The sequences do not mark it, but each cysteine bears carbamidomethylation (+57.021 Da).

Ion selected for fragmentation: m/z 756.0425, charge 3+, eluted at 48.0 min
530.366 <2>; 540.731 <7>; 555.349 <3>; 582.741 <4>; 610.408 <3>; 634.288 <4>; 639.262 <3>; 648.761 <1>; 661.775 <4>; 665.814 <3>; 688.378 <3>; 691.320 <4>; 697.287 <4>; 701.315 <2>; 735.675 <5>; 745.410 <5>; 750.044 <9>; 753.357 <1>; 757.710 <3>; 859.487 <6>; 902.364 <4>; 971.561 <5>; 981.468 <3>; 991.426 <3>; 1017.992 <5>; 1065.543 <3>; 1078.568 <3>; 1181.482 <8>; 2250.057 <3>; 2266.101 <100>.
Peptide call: HSQCDLHTTTNILETPLASK
Confidence in the match: good, 90%
Competing matches: none close
Modified residues: only the fixed ones
Chemical formula: C95H156N28O34S
Calculated mass: 2265.1059 Da
Precursor mass error: -0.1 ppm
Intensity explained: 68%
Bond coverage: 5 of 19
Neutral mass: 2265.106 Da
Order taken from the database: H1-T9, E14-L17, A18-K20
Peak labels:
540.731 → b9^2
582.741 → b10-NH3^2
639.262 → b11-H2O^2
745.410 → y7
750.044 → p-H2O^3
971.561 → y9
981.468 → b17^2
1181.482 → b10
2266.101 → p

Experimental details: Protein digestion was performed with trypsin. Data acquired on timsTOF Pro.